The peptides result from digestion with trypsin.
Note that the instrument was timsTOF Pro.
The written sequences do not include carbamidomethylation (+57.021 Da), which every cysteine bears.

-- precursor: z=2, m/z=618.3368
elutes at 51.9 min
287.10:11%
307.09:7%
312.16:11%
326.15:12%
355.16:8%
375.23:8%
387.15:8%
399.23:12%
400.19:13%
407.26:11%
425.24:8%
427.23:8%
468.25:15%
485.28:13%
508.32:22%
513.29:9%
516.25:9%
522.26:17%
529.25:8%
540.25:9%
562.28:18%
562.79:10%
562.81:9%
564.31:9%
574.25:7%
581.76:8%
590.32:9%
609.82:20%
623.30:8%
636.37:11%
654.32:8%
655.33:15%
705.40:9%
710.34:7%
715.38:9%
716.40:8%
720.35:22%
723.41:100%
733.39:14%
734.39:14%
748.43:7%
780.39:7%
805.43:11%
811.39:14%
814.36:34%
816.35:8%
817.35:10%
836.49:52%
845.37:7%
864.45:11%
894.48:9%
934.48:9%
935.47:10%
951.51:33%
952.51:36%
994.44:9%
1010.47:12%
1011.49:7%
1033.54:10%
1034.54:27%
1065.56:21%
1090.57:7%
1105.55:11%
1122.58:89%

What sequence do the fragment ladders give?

The precursor m/z of 618.3368 at charge 2+ translates to a neutral mass of 1234.659 Da.

Reading from the C-terminal end, the y series starts at water plus a proton (19.018):
y 407.26: +388.24 = a gap of unknown composition
y 508.32: +101.06 = T
y 636.37: +128.05 = Q
y 723.41: +87.04 = S
y 836.49: +113.08 = L/I
y 951.51: +115.02 = D
y 1065.56: +114.05 = N
y 1122.58: +57.02 = G
Beyond the last y ion, up to the whole peptide (MH+): 113.09 = L/I

Sequence with mass gaps: LGNDLSQT<388.24>. I and L are not distinguished.

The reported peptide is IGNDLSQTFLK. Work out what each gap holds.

- FLK: calculated 388.247, observed 388.24
Calculated mass 1234.656 Da; observed 1234.659 Da.

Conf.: secure
Assignments: 723.41 [y6], 1122.58 [y10], 836.49 [y7], 952.51 [y8 iso1], 951.51 [y8], 508.32 [y4], 1065.56 [y9], 609.82 [precursor-17^2], 811.39 [b8-18], 400.19 [b4], 636.37 [y5], 1105.55 [y10-17], 407.26 [y3], 287.10 [GND internal], 705.40 [y6-18], 934.48 [y8-17], 710.34 [b7-18]